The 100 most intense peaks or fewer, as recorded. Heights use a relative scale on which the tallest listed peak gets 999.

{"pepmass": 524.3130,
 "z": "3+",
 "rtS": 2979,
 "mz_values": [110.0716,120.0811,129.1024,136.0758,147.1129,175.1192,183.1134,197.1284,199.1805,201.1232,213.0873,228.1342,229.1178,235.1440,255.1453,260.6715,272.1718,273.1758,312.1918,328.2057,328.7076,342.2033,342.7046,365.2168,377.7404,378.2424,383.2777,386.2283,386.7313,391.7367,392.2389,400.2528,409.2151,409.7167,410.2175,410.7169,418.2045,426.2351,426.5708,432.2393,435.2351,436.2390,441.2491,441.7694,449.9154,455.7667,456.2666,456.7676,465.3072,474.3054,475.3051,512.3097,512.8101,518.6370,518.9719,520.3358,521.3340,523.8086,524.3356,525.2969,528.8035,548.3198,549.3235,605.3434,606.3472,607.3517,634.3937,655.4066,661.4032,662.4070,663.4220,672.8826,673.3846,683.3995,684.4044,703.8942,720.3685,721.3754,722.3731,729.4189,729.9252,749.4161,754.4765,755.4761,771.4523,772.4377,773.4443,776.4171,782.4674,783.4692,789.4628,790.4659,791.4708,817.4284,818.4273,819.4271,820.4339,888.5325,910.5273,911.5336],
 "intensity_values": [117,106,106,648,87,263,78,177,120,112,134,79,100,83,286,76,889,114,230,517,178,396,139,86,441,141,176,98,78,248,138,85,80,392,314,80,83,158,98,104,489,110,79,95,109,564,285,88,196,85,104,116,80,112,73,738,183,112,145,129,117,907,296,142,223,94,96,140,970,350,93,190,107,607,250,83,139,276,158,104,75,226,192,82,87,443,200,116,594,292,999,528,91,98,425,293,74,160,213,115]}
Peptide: LIRHYVQLLYPR (99%)
Error: +1.8 ppm | Intensity explained: 65% | Backbone bonds with an ion: 11 of 11 | Protein match: BEN domain-containing protein 3 (BEND3, Q5T5X7) | Position in protein: 613-624 | Protein's organism: Homo sapiens | Order not fixed by the main ion series: none
Annotated peaks:
immonium H 110.0716
immonium Y 136.0758
y1 175.1192
a2 199.1805
int. VQ 228.1342
y2-NH3 255.1453
b4^2+ 260.6715
y2 272.1718
y2 isotope 273.1758
b5^2+ 342.2033
b5^2+ isotope 342.7046
b3 383.2777
b6^2+ 391.7367
b6^2+ isotope 392.2389
y3-NH3 418.2045
y3 435.2351
y3 isotope 436.2390
b7^2+ 455.7667
b7^2+ isotope 456.2666
b7^2+ 2nd isotope 456.7676
b8^2+ 512.3097
b8^2+ isotope 512.8101
parent-NH3^3+ 518.6370
parent-NH3^3+ isotope 518.9719
b4 520.3358
b4 isotope 521.3340
y4 548.3198
y4 isotope 549.3235
a5 655.4066
y5 661.4032
y5 isotope 662.4070
y10^2+ 672.8826
y10^2+ isotope 673.3846
b5 683.3995
b5 isotope 684.4044
y11^2+ 729.4189
y11^2+ isotope 729.9252
a6 754.4765
a6 isotope 755.4761
y6-NH3 772.4377
y6-NH3 isotope 773.4443
b6 782.4674
b6 isotope 783.4692
y6 789.4628
y6 isotope 790.4659
y6 2nd isotope 791.4708
y7 888.5325
b7 910.5273
b7 isotope 911.5336

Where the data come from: This sample is of Homo sapiens origin. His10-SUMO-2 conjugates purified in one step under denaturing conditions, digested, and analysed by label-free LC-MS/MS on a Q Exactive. The sample: strain: U2OS; treatment: hydroxyurea; time: 2 h; extract: His10-SUMO-2 conjugate purification (denaturing). The protein sample was treated with trypsin for digestion. Fragmentation was carried out by HCD.